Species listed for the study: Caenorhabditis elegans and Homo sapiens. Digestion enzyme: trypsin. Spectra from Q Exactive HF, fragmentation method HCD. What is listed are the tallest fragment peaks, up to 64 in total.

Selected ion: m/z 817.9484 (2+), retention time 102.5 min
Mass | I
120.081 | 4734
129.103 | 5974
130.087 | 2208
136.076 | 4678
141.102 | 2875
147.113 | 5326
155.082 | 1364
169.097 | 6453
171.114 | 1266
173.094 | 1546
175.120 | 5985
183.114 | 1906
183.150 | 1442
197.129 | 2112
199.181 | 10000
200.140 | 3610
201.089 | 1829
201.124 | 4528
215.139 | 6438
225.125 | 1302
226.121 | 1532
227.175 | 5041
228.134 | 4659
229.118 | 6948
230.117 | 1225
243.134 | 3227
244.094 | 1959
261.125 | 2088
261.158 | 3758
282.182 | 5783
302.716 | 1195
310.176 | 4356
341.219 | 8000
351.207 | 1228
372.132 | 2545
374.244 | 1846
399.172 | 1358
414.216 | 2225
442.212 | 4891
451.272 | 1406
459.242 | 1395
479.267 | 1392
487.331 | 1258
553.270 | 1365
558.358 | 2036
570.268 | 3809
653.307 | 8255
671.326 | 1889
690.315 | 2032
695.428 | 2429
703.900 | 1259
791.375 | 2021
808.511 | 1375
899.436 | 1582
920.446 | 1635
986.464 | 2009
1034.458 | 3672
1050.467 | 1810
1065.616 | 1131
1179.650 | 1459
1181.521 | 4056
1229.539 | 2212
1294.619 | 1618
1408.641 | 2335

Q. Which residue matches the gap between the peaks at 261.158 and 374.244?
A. The residue matching the gap of 113.086 is leucine or isoleucine (L/I), residue mass 113.084.

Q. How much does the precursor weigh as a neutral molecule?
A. The expression (m/z − 1.00728) × 2 evaluates to 1633.882 Da.

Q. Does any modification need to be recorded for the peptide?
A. None to report.

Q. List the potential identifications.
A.
1. VELNNEQIHALLNK (99%)

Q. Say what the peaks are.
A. y1-H2O (129.10) | y1-NH3 (130.09) | y1 (147.11) | a2 (201.12) | b2 (229.12) | y2 (261.16) | y3 (374.24) | y4 (487.33) | b5-NH3 (553.27) | y5 (558.36) | y6 (695.43) | y12^2 (703.90) | y7 (808.51) | y9 (1065.62) | y10 (1179.65)
Apparently also in the isolation window: LINLFNETHQDYK, 2+, precursor 817.91. Ions: y2 (310.18) | b3 (341.22) | y6 (791.38) | y8 (1034.46) | y10 (1294.62)